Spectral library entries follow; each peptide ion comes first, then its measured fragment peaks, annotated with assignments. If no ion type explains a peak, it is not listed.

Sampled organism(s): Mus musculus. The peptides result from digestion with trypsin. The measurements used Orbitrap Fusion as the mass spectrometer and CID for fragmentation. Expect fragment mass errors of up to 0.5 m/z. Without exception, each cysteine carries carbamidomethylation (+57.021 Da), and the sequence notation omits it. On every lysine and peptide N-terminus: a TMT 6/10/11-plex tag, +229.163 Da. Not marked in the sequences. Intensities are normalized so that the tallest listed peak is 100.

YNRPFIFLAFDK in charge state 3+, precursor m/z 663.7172
332.27 : 6% <b3^2>
376.37 : 37% <y1>
377.39 : 6% <y1 M+1>
491.38 : 19% <y2>
510.99 : 11% <b6^2>
584.35 : 16% <b7^2>
638.47 : 35% <y3>
639.54 : 10% <y3 M+1>
640.90 : 27% <b8^2>
655.01 : 9% <y9-H2O^2>
676.80 : 32% <b9^2>
709.51 : 31% <y4>
710.59 : 12% <y4 M+1>
750.20 : 24% <b10^2>
807.85 : 100% <b11^2>
822.71 : 10% <y5>
823.60 : 4% <y5 M+1>
890.50 : 6% <b5-NH3>
891.50 : 3% <b5-NH3 M+1>
969.64 : 8% <y6>
970.76 : 5% <y6 M+1>
1003.68 : 9% <b6-NH3>
1150.78 : 5% <b7-NH3>
1167.83 : 3% <b7>
Match confidence: very high

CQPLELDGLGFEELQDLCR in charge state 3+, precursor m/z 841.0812
335.28 : 23% <y2>
429.38 : 12% <b5^2>
448.34 : 14% <y3>
485.84 : 13% <b6^2>
518.38 : 38% <b2>
563.35 : 79% <y4>
605.39 : 11% <y9^2>
619.52 : 12% <b9-H2O^2>
625.03 : 11% <y10-H2O^2>
628.55 : 25% <b9^2>
633.91 : 19% <y10^2>
647.99 : 15% <b10-H2O^2>
657.07 : 37% <b10^2>
690.48 : 19% <y11^2>
691.45 : 61% <y5>
721.67 : 11% <b11-H2O^2>
728.57 : 30% <b4>
730.47 : 16% <b11^2>
776.44 : 22% <y13^2>
786.02 : 9% <b12-H2O^2>
795.07 : 11% <b12^2>
804.49 : 29% <y6>
833.05 : 10% <y14^2>
850.51 : 9% <b13-H2O^2>
857.56 : 98% <b5>
859.52 : 21% <b13^2>
897.46 : 6% <y15^2>
915.96 : 28% <b14^2>
933.57 : 40% <y7>
970.67 : 100% <b6>
971.58 : 6% <b6 M+1>
980.08 : 13% <b15^2>
1002.63 : 8% <y17^2>
1028.54 : 7% <b16-H2O^2>
1037.61 : 26% <b16^2>
1044.71 : 6% <y8-H2O>
1062.66 : 68% <y8>
1063.67 : 8% <y8 M+1>
1085.68 : 10% <b7>
1094.11 : 31% <b17^2>
1142.67 : 33% <b8>
1174.21 : 18% <b18^2>
1209.77 : 22% <y9>
1255.79 : 40% <b9>
1266.70 : 76% <y10>
1312.82 : 11% <b10>
1441.88 : 9% <b11-H2O>
1459.93 : 11% <b11>
1551.92 : 12% <y13>
Match confidence: very high